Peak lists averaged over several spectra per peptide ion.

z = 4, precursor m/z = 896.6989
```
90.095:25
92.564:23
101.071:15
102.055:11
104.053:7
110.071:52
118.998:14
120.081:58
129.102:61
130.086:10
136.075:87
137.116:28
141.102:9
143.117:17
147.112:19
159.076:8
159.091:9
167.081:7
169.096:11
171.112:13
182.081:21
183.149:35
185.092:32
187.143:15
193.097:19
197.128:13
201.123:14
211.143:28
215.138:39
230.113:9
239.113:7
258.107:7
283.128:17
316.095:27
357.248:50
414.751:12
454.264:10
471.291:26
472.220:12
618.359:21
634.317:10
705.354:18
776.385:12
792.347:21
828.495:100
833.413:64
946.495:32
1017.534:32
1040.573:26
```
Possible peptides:
#1 KTGEAFAAGLAPDCAITVHTQADTSSPDPLFNPLK (90%)
Modified residues: none
Molecular formula: C158H247N41O52S
Cleavages seen: 12 of 34
From protein: Phytase AppA (appA, P07102)
Residues: 117-151
Species: Escherichia coli
What each peak is:
828.495 y7
833.413 b9
129.102 y1-H2O
120.081 immonium F
110.071 immonium H
357.248 y3
215.138 internal IT
183.149 internal PL-CO
1017.534 b11
185.092 internal SP
946.495 b10
211.143 internal PL
316.095 internal PDC
471.291 y4
1040.573 y9
618.359 y5
147.112 y1
705.354 b7
143.117 internal GL-CO
101.071 immonium Q
187.143 internal IT-CO
201.123 internal TV
197.128 internal IT-H2O
171.112 internal GL
414.751 y7^2
776.385 b8
102.055 immonium E
169.096 internal AP
634.317 b6
454.264 y4-NH3
130.086 y1-NH3
141.102 internal AP-CO
230.113 internal TQ
159.076 internal TG
167.081 internal SP-H2O
258.107 internal GEA
239.113 internal HT

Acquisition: The analysed material came from Escherichia coli. Fragmentation was carried out by HCD.